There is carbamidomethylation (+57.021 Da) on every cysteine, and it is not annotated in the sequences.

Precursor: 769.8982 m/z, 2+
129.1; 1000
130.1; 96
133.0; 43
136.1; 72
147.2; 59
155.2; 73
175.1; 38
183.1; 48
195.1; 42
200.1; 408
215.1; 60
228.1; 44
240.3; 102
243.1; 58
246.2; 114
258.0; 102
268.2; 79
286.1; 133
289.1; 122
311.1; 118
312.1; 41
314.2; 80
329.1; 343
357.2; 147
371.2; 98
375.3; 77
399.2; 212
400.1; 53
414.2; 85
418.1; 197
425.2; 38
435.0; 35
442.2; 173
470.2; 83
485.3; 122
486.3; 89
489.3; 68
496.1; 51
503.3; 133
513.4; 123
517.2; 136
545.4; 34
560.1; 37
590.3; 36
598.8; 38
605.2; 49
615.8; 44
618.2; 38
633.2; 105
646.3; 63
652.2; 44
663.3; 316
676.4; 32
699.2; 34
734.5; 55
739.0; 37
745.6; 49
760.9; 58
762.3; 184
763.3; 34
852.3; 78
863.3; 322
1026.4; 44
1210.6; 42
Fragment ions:
129.1	y1-H2O
200.1	b2
329.1	b3
863.3	y7
663.3	y5
762.3	y6
442.2	b4
357.2	y3-H2O
503.3	y4
513.4	b5
485.3	a5 or y4-H2O
311.1	b3-H2O
246.2	y2
414.2	a4
375.3	y3
136.1	imm Y
646.3	y5-NH3
147.2	y1
760.9	precursor-H2O(2+)
734.5	y12(2+)
496.1	b5-NH3
183.1	b2-NH3
1026.4	y8
228.1	y2-H2O
1210.6	y10
425.2	b4-NH3
763.3	y6 isotope
676.4	b6
Peptide candidates:
1. AKELAYTVCQEVK [99%]
Modified residues: only the fixed ones | Calculated mass: 1537.7810 Da | Explained intensity: 62% | Bonds covered: 12 of 12 | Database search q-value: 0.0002 | Measured neutral mass: 1537.782 Da

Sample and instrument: For digestion, trypsin was used. The data come from Orbitrap Fusion Lumos. Fragment m/z values are accurate only to about 0.5.